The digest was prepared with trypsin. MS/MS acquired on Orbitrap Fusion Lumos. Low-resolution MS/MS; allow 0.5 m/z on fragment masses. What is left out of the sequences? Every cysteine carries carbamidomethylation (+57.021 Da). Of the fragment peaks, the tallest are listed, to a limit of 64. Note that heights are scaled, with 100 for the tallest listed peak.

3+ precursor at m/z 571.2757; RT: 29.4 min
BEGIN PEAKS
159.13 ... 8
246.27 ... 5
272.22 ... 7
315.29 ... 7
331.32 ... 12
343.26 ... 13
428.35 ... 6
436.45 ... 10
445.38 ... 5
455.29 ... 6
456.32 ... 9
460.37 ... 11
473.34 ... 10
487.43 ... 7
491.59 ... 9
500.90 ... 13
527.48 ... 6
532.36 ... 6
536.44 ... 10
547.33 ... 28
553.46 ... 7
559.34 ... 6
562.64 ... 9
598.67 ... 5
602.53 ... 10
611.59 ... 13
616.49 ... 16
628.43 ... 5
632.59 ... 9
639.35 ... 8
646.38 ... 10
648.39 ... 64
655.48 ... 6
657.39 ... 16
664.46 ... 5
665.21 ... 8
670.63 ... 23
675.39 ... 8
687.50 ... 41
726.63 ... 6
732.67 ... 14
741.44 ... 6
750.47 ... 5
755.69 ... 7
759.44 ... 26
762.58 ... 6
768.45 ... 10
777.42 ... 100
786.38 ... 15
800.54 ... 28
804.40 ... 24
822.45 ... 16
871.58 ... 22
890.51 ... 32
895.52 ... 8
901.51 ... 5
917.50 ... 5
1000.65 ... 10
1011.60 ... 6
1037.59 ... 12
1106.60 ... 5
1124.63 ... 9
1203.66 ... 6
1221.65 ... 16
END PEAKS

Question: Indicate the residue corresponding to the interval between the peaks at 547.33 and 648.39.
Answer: The two peaks differ by 101.06; this matches threonine (T), residue mass 101.05.

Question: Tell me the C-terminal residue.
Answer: R, arginine.

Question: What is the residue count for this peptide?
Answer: 17 amino acid residues.

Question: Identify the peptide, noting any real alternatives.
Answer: SASGTSPSFIETSEGVR
Est. probability: 99%

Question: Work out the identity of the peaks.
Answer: {"y3": 331.32, "y4": 460.37, "y5": 547.33, "y6": 648.39, "y7": 777.42, "y8": 890.51, "y9": 1037.59, "y10": 1124.63, "y10 2+": 562.64, "y11": 1221.65, "y11 2+": 611.59, "b2": 159.13, "b8": 675.39, "b9": 822.45, "y7-H2O": 759.44, "y10-H2O": 1106.60, "y11-H2O": 1203.66, "y11-H2O 2+": 602.53, "y15-H2O 2+": 768.45, "b6-H2O": 473.34, "b8-H2O": 657.39, "b10-H2O": 917.50}